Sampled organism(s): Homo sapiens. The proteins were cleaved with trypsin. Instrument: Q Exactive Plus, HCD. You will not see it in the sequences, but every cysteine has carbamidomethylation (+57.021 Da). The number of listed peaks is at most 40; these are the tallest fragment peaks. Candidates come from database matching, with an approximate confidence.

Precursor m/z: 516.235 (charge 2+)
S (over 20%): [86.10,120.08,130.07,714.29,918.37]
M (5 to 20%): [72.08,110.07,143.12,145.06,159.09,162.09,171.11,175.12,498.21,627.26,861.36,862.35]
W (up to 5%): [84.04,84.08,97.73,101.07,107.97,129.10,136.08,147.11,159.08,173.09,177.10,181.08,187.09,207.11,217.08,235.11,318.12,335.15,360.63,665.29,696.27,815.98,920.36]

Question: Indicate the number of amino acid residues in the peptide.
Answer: 8 residues in total.

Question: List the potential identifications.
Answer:
#1 LGFSEYCR | 99%

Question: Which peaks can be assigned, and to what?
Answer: 84.04 [imm. E-18], 86.10 [imm. L/I], 120.08 [imm. F], 136.08 [imm. Y], 143.12 [a2], 171.11 [b2], 175.12 [y1], 207.11 [internal FS-28], 217.08 [internal SE], 235.11 [internal FS], 318.12 [y2-17], 335.15 [y2], 498.21 [y3], 627.26 [y4], 696.27 [y5-18], 714.29 [y5], 861.36 [y6], 918.37 [y7]